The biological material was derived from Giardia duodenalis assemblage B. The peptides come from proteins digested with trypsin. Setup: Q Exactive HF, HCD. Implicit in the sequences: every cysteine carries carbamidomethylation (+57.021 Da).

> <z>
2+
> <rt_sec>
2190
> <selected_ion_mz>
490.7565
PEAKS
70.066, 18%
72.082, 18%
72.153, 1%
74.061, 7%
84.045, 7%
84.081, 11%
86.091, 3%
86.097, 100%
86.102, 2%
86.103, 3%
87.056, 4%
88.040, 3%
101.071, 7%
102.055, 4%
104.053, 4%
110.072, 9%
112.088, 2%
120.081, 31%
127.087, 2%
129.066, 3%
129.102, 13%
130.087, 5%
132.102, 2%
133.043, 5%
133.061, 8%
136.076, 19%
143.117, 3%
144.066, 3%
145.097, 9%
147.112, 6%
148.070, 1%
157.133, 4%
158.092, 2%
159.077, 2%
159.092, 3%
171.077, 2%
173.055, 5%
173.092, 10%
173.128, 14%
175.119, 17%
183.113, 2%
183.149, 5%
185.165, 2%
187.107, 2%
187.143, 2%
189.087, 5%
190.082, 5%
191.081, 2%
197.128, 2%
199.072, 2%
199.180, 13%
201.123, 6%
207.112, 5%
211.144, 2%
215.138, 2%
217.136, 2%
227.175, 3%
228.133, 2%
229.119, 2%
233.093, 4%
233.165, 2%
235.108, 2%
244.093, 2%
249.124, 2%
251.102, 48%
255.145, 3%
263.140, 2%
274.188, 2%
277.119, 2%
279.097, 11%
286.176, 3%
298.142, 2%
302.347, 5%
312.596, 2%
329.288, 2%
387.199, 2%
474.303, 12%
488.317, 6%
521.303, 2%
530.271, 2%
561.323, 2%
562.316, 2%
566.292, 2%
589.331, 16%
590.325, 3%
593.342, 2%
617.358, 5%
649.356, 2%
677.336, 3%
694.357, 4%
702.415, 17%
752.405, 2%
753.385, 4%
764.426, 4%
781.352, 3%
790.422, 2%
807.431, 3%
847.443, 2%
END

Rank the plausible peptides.
#1 DYLDSIVR [99%]

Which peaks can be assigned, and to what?
175.119 = y1, 274.188 = y2, 474.303 = y4, 589.331 = y5, 702.415 = y6, 279.097 = b2, 158.092 = y1-NH3, 88.040 = a1, 251.102 = a2, 173.128 = internal SI-CO, 183.113 = internal SI-H2O, 201.123 = internal SI, 229.119 = internal LD, 72.082 = Imm-V, 86.097 = Imm-L/I, 112.088 = Imm-R-NH3, 136.076 = Imm-Y

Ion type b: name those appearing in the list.
b2.

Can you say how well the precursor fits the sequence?
The theoretical value, m/z 490.7560, yields a relative error of +1.0 ppm.